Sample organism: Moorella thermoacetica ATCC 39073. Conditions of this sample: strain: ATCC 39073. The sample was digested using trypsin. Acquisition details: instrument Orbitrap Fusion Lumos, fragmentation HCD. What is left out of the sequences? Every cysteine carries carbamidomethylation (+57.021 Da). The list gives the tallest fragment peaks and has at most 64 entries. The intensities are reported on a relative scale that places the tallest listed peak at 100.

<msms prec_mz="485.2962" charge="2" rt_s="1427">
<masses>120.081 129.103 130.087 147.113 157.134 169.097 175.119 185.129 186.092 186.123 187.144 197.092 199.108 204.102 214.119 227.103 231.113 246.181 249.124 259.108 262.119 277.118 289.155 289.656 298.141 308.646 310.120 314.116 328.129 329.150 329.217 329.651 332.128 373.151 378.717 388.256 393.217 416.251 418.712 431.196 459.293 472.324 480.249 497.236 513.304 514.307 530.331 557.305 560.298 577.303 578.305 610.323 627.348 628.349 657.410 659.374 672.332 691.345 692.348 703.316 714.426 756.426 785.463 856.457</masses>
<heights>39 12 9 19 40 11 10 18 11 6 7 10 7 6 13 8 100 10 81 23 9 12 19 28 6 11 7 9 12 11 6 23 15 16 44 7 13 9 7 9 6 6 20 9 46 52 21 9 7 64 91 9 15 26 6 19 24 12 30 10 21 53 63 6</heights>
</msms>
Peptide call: AIAGGQVVVR (90%)
PTMs: none
Chemical formula: C42H76N14O12
Measured neutral mass: 968.578 Da
Order taken from the database: A1-I2, G5-Q6
Fragment ions: [(157.13, "a2+"), (175.12, "y1+"), (185.13, "b2+"), (472.32, "y4+"), (657.41, "y6+"), (714.43, "y7+"), (785.46, "y8+")]
Probable co-eluting peptide: EFNPSM[+15.9949]VK, 2+, precursor 484.23. Ions: y1+ 147.11, y2+ 246.18, b2+ 277.12, y3+ 393.22, y4+ 480.25, y5+ 577.30, y6+ 691.35